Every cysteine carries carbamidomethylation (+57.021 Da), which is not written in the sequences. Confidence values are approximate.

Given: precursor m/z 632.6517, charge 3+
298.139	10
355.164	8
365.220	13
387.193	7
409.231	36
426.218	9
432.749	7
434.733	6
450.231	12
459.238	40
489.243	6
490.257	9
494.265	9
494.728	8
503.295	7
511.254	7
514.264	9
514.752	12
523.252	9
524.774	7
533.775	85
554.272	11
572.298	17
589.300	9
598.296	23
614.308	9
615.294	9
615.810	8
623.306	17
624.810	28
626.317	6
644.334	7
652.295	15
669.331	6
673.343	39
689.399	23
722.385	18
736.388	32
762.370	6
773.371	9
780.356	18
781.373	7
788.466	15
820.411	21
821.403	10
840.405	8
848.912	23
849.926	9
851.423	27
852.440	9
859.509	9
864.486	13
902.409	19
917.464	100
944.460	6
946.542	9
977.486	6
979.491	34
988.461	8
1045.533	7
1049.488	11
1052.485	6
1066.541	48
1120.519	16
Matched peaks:
y3 409.231
y4 572.298
y5 673.343
y6 820.411
y7 917.464
y7(2+) 459.238
y8 1045.533
y10(2+) 623.306
y15(2+) 848.912
b8 722.385
b9 851.423
b9(2+) 426.218
b10 979.491
y7-18(2+) 450.231
y8-18(2+) 514.264
y8-17(2+) 514.752
y10-18(2+) 614.308
y15-17(2+) 840.405
internal PEA 298.139
internal EQP 355.164
internal PAEQP 523.252
Best hit: AKPEAGPAEQPFTYPHR (confident)
Mods: none; Molecular formula: C86H126N24O25; Precursor mass error: +0.4 ppm; Share of listed intensity explained: 44%; Bonds covered: 9 of 16; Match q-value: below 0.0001; Source protein: L-lysine 2,3-aminomutase (MXAN_4699, Q1D3A8)

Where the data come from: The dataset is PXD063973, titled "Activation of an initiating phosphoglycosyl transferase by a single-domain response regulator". The sample was sourced from Myxococcus xanthus DK 1622. Sample conditions: strain: DK1622 background; material: cells. Digested with trypsin. Measured on Orbitrap Exploris 480 (HCD).